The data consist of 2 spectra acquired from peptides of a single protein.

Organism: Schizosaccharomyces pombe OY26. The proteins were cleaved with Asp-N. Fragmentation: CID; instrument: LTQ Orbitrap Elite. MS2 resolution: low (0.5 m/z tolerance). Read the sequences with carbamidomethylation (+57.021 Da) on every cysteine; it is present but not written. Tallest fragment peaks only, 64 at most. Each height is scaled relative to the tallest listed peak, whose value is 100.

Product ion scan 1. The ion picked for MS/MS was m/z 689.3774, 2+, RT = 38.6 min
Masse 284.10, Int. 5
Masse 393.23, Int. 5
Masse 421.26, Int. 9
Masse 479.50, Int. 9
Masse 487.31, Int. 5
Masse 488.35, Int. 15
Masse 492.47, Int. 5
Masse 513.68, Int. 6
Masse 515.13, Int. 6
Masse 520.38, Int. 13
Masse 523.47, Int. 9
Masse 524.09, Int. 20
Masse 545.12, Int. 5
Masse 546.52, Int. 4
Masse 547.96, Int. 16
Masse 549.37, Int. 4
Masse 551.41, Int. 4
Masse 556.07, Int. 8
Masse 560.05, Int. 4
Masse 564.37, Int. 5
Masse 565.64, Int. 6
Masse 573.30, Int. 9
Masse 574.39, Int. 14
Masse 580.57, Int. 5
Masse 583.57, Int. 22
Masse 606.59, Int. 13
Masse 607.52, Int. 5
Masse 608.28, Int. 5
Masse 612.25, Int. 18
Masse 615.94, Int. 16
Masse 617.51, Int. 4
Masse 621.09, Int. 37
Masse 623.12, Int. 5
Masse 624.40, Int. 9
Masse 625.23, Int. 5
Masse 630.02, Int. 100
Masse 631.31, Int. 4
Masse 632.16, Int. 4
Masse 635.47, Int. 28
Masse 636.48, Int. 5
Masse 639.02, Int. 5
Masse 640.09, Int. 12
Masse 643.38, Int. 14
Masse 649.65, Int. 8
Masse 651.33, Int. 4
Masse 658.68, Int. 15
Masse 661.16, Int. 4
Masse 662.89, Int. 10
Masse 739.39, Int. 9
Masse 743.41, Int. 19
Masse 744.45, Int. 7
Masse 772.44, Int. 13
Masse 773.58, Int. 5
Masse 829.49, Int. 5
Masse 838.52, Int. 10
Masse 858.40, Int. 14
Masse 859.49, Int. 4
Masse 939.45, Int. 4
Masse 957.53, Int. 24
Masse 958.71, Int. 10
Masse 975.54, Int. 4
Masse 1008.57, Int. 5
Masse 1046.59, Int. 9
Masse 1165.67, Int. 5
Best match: VIAHVDHGKSTLT
How sure: 99%
Lower-ranked matches: nothing close
Annotated peaks: {"284.10": "b3+", "393.23": "a4+", "421.26": "y4+ or b4+", "479.50": "y9++ or b9++", "492.47": "a5+", "520.38": "b5+", "547.96": "y10++", "549.37": "y5+", "573.30": "b11++", "583.57": "y11++", "617.51": "b6-H2O+", "621.09": "b12-H2O++", "630.02": "b12++", "635.47": "b6+", "636.48": "b6+ isotope", "640.09": "y12++", "743.41": "y7+", "772.44": "b7+", "773.58": "b7+ isotope", "829.49": "b8+", "858.40": "y8+", "859.49": "y8+ isotope", "957.53": "y9+ or b9+", "1165.67": "y11+"}

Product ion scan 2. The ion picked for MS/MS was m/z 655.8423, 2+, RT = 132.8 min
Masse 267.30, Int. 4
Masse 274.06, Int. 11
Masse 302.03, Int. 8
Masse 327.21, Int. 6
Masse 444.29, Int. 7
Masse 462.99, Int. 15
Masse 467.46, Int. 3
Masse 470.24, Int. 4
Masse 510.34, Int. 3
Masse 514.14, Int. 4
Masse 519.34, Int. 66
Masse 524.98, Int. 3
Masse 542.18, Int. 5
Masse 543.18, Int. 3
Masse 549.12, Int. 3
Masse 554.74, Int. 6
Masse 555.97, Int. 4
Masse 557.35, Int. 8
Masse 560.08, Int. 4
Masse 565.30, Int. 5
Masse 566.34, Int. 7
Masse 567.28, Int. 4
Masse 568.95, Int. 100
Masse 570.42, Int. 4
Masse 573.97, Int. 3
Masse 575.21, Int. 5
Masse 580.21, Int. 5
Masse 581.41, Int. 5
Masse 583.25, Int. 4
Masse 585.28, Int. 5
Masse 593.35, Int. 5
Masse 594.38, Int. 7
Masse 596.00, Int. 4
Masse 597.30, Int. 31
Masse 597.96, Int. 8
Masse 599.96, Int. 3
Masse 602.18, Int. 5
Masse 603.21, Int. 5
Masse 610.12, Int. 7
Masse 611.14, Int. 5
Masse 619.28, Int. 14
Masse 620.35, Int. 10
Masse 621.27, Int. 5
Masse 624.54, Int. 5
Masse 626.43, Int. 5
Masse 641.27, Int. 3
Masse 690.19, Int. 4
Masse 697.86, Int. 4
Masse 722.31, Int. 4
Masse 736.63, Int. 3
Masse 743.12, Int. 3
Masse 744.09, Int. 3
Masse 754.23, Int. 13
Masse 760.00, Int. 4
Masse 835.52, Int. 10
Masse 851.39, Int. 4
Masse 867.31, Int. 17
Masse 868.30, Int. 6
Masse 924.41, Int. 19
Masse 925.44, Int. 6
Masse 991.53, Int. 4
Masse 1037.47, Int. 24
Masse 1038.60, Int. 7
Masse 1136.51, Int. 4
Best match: (+26)-DCPAGNIIGLVGV
How sure: 85%
Lower-ranked matches: nothing close
Annotated peaks: {"274.06": "a2+ or y3+", "302.03": "b2+", "444.29": "y5+", "470.24": "b4+", "557.35": "y6+", "641.27": "b6+", "754.23": "b7+", "867.31": "b8+", "868.30": "b8+ isotope", "924.41": "b9+", "925.44": "b9+ isotope", "991.53": "y11-H2O+", "1037.47": "b10+", "1038.60": "b10+ isotope", "1136.51": "b11+"}

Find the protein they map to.
Elongation factor 2 (eft201, O14460).

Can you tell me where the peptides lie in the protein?
VIAHVDHGKSTLT (24-36), DCPAGNIIGLVGV (447-459).

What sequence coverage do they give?
Covered: 26 of 842 residues = 3%.